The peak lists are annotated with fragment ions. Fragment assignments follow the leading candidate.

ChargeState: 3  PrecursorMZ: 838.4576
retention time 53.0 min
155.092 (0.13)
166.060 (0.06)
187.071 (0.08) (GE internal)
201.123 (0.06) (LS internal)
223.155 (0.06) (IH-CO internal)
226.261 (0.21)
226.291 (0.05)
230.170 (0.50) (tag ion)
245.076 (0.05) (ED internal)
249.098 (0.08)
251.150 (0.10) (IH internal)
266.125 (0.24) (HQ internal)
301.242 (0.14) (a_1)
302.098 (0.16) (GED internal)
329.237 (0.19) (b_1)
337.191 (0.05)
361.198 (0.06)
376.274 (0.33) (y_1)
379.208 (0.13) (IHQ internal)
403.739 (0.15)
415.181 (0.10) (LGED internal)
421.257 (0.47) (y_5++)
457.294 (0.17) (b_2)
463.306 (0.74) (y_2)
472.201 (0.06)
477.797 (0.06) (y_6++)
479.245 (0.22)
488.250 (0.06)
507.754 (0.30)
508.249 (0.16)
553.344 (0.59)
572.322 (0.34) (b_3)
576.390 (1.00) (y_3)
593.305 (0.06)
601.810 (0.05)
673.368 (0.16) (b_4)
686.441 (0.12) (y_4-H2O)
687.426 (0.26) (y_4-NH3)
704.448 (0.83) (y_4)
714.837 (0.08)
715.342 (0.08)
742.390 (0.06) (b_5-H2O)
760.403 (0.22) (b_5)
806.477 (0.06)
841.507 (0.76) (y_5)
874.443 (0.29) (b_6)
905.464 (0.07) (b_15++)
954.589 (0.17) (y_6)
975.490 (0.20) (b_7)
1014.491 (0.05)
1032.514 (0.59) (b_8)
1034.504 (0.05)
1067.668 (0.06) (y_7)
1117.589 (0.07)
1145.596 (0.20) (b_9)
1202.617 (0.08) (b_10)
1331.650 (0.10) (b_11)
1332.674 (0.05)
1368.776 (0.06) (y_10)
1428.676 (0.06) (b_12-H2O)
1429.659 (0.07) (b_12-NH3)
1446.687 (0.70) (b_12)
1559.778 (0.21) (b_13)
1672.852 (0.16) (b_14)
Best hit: [+229.1629]-VQDTSNTGLGEDIIHQLSK[+229.1629] (almost certain)
PTMs: a TMT 6/10/11-plex tag on the N-terminus and a TMT 6/10/11-plex tag on K19; Elemental formula: C102[13C]8H183N27[15N]2O37; Calculated monoisotopic mass: 2512.3539 Da; Precursor mass error: -1.2 ppm; Explained intensity: 79%; Taxon: Homo sapiens; Measured neutral mass: 2512.351 Da; Residues whose order the peaks leave open: none

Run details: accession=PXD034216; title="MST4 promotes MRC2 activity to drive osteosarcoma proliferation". Sample from Homo sapiens. Cleavage enzyme: trypsin. Mass spectrometer: Orbitrap Fusion. Fragmentation method: HCD.